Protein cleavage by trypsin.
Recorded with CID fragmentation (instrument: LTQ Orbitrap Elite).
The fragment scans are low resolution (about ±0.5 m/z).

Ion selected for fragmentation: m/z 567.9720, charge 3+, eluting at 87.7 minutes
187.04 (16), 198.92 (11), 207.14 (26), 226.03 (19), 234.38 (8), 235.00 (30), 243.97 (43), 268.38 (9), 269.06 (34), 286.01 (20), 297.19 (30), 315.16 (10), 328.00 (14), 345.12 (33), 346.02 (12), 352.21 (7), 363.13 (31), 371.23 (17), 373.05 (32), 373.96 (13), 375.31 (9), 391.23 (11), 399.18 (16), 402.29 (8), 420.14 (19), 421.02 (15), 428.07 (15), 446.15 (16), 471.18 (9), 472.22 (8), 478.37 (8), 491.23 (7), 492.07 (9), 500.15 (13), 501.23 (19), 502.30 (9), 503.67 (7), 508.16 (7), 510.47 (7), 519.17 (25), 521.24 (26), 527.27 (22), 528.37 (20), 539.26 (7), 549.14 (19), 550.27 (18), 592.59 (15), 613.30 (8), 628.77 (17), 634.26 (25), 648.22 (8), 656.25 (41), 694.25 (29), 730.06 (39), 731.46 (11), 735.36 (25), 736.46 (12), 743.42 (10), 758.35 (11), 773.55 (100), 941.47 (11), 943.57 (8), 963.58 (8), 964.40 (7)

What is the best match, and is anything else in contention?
{"GVSFQELPIDGNAAKR": "very strong"}

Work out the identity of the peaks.
m/z 226.03: b3-H2O+
m/z 243.97: b3+
m/z 352.21: y10+++
m/z 391.23: b4+
m/z 471.18: y9++
m/z 491.23: a5+
m/z 501.23: b5-H2O+
m/z 502.30: b5-H2O+ 13C
m/z 519.17: b5+
m/z 549.14: y15+++
m/z 592.59: y11++
m/z 648.22: b6+
m/z 656.25: y12++
m/z 730.06: y13++
m/z 731.46: y7+
m/z 743.42: b7-H2O+
m/z 773.55: y14++
m/z 941.47: y9+

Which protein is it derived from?
Glutaredoxin 3 (grxC, P0AC64), residues 26 to 41.

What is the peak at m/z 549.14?
At m/z 549.14: y15+++, corresponding to the last 15 residues (VSFQELPIDGNAAKR), charge 3+.

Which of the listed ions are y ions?
y7, y9, y10, y11, y12, y13, y14 and y15.